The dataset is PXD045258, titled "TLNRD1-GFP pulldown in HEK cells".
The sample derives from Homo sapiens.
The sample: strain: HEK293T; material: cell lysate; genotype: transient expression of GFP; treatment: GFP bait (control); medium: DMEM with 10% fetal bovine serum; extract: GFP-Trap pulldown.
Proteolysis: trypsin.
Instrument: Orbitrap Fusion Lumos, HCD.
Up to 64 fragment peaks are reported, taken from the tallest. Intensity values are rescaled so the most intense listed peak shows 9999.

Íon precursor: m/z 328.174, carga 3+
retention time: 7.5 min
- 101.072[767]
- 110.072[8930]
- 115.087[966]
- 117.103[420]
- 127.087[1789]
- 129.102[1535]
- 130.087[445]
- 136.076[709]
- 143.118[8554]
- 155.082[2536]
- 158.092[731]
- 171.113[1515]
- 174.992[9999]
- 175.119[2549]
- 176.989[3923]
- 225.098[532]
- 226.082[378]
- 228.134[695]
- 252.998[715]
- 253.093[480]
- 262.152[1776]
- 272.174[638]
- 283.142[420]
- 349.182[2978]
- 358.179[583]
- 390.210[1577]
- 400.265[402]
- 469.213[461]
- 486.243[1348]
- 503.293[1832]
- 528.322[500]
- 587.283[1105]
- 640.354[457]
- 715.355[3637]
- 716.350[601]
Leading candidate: VQDHIQSR
P(correct): 0.98
Mods: none | Calculated monoisotopic mass: 981.4992 Da | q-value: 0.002 | Precursor neutral mass: 981.500 Da | Order not fixed by the main ion series: V1-Q2
What each peak is: 175.119: y1, 262.152: y2, 390.210: y3, 503.293: y4, 640.354: y5, 228.134: b2, 158.092: y1-NH3, 101.072: Q immonium, 110.072: H immonium